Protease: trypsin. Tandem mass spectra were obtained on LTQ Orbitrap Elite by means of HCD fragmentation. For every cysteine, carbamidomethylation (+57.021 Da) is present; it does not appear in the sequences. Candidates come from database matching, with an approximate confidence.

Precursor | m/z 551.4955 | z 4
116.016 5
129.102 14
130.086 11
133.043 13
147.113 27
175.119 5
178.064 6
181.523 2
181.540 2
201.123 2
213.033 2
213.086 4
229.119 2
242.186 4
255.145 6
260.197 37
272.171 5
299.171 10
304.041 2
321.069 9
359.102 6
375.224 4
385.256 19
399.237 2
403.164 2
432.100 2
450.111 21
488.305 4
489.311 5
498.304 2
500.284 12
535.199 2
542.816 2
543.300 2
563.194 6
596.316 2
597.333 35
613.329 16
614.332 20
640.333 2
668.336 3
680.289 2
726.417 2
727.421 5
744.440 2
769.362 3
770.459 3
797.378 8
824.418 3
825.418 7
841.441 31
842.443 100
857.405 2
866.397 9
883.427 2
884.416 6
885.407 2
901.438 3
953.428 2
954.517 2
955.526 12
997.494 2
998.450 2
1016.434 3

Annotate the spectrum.
133.043	a1
175.119	y1
255.145	y2-NH3
272.171	y2
299.171	y5^2+
321.069	b2
385.256	y3
403.164	internal CEL
432.100	b3-H2O
450.111	b3
500.284	y4
535.199	a4
563.194	b4
597.333	y5
668.336	internal PGLRDE
680.289	b11^2+

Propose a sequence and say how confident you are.
CCELPGLRDEESCPDLPR
Est. probability: 99%
Apparently also in the isolation window: RLEVDIDIK [z=2] - y1 147.113, y2 260.197, y3 375.224, b3 399.237, y4 488.305, b4 498.304, b5 613.329, b6 726.417, b7 841.441